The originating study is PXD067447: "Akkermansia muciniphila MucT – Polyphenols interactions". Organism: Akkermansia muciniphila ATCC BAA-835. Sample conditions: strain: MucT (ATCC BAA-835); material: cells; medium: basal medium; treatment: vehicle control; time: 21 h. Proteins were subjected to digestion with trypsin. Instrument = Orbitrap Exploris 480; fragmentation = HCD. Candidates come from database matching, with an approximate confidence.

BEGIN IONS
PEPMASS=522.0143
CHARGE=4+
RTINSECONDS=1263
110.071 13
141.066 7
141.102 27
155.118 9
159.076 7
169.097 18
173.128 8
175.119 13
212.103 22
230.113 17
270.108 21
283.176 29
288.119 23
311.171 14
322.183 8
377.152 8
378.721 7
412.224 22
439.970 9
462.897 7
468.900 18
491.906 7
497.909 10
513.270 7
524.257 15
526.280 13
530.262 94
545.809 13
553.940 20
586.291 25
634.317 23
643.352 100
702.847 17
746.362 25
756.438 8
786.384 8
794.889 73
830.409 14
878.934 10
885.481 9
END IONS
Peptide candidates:
1. AGTVPAPSHTDIDYSRLER 0.99
Modifications: none; Formula: C89H141N27O31; Explained intensity: 77%; Bond coverage: 10 of 18; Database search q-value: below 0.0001; Source protein: NCAIR mutase (PurE)-related protein-like protein (Amuc_1594, B2ULM7); Species: Akkermansia muciniphila; Order not shown by the fragments: A1-T3, T10-D11, I12-D13, Y14-E18
Fragment matches:
mz,ion
175.119,y1
412.224,y6++
526.280,y8++
634.317,y10++
702.847,y11++
468.900,y11+++
746.362,y12++
497.909,y12+++
794.889,y13++
530.262,y13+++
830.409,y14++
553.940,y14+++
878.934,y15++
586.291,y15+++
230.113,b3
643.352,y5-NH3
322.183,y5-NH3++
212.103,b3-H2O
311.171,b4-H2O
141.066,internal-GT-H2O
141.102,internal-PA-CO
159.076,internal-GT
169.097,internal-PA
110.071,imm. H